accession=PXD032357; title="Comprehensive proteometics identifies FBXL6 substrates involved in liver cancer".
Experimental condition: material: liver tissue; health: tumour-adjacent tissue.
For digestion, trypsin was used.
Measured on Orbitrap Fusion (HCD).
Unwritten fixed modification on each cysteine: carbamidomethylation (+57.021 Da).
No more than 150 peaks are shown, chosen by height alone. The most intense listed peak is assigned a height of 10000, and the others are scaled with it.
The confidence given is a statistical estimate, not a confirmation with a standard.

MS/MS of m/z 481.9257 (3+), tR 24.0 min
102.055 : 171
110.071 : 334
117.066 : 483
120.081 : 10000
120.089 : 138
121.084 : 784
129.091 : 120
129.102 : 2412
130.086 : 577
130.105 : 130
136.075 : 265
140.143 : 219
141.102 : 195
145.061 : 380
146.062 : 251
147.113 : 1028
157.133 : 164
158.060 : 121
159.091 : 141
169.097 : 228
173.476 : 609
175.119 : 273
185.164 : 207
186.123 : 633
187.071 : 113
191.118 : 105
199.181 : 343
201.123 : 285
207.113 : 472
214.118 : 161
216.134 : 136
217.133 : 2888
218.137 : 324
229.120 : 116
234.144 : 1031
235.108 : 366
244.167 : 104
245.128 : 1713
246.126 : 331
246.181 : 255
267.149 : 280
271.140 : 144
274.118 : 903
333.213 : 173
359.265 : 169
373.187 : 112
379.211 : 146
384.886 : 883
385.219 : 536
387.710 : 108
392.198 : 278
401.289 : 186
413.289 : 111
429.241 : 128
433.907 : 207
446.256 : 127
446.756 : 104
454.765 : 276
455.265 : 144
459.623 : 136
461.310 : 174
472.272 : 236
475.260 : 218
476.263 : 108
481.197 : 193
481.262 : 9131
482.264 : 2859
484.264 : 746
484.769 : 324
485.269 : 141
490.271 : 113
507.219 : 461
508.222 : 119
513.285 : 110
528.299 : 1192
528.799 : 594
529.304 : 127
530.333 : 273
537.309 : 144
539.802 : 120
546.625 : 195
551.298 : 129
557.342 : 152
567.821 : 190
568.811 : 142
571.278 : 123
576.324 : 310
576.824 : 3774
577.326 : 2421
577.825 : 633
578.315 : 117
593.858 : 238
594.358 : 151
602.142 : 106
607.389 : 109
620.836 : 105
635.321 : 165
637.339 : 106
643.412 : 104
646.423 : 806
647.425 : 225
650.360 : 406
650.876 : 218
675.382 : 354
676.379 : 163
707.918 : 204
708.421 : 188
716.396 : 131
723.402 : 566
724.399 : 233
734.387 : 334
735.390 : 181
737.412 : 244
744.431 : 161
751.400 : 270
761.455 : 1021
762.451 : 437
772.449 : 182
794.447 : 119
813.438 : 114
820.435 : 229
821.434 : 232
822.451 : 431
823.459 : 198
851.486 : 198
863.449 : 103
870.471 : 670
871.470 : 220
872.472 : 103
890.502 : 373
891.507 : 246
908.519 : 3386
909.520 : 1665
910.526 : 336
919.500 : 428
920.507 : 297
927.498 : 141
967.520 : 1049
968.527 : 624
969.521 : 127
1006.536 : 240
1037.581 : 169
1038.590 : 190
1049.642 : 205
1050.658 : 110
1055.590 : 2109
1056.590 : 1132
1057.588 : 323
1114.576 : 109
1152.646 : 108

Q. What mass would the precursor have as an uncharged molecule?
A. With 1.00728 as the proton mass, (m/z − 1.00728) × 3 = 1442.755 Da.

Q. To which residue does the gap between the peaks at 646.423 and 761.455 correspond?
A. The spacing of 115.032 matches aspartate (D), whose residue mass is 115.027.

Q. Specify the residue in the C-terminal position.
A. Lysine, K.

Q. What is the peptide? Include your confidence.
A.
- GSFPFFDKVSKGK (prob. 0.99)

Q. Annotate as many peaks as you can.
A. 120.081 -> imm F | 576.824 -> y10++ | 908.519 -> y8 | 217.133 -> internal FP-CO | 577.326 -> y10++ M+1 | 129.102 -> y1-H2O | 1055.590 -> y9 | 245.128 -> internal FP | 909.520 -> y8 M+1 | 528.299 -> y9++ | 1056.590 -> y9 M+1 | 147.113 -> y1 | 761.455 -> y7 | 274.118 -> b3-H2O | 384.886 -> y10+++ | 646.423 -> y6 | 121.084 -> imm F M+1 | 186.123 -> y2-H2O | 577.825 -> y10++ M+2 | 528.799 -> y9++ M+1 | 130.086 -> y1-NH3 | 385.219 -> y10+++ M+1 | 117.066 -> a2 | 207.113 -> internal SF-CO | 762.451 -> y7 M+1 | 650.360 -> y11++ | 145.061 -> b2 | 890.502 -> y8-H2O | 235.108 -> internal SF | 910.526 -> y8 M+2 | 734.387 -> internal PFFDKV | 218.137 -> internal FP-CO M+1 | 1057.588 -> y9 M+2 | 392.198 -> internal FPF | 454.765 -> y8++ | 891.507 -> y8-H2O M+1 | 647.425 -> y6 M+1 | 433.907 -> y11+++ | 567.821 -> y10-H2O++ | 1038.590 -> y9-H2O M+1 | 735.390 -> internal PFFDKV M+1 | 1037.581 -> y9-H2O | 635.321 -> internal PFFDK | 744.431 -> y7-NH3 | 455.265 -> y8++ M+1 | 216.134 -> internal SK | 130.105 -> y1-H2O M+1 | 529.304 -> y9++ M+2 | 446.256 -> y8-NH3++ | 1152.646 -> y10 | 446.756 -> y8-NH3++ M+1